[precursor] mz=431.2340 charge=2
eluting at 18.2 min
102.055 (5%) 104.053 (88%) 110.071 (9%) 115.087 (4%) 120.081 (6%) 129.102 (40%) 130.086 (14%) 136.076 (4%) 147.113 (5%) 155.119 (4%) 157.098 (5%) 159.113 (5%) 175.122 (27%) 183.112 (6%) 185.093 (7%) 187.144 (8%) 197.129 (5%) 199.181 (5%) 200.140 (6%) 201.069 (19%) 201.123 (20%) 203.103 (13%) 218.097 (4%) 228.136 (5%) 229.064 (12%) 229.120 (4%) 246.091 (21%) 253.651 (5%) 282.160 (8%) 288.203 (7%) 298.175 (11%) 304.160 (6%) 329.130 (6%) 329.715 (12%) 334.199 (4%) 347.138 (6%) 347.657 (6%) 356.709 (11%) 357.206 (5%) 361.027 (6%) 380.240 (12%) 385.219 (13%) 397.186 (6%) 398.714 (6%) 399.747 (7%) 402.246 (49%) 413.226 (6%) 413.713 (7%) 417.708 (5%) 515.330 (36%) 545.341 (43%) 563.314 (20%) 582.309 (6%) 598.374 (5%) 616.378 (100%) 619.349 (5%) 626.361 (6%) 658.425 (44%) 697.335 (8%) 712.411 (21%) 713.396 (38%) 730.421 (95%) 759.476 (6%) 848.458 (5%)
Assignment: MNTINIR [confident]
Monoisotopic mass: 860.4538 Da
Share of listed intensity explained: 52%
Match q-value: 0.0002
Species: Akkermansia muciniphila
Peak identities: 104.053 imm(M) | 200.140 int. IN-CO | 218.097 a2 | 228.136 int. IN | 229.064 b2-NH3 | 246.091 b2 | 288.203 y2 | 329.130 b3-H2O | 347.138 b3 | 356.709 y6-H2O(2+) | 385.219 y3-NH3 | 402.246 y3 | 515.330 y4 | 616.378 y5 | 712.411 y6-H2O | 713.396 y6-NH3 | 730.421 y6

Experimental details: Sample source (organism): Akkermansia muciniphila ATCC BAA-835. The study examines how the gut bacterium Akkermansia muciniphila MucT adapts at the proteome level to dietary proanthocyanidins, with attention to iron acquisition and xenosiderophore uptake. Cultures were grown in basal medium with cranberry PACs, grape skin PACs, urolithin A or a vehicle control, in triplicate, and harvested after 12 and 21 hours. Recorded for this sample: strain: MucT (ATCC BAA-835); material: cells; medium: basal medium; treatment: vehicle control; time: 12 h. Cleaved with trypsin. Precursors were fragmented using HCD; instrument: Orbitrap Exploris 480.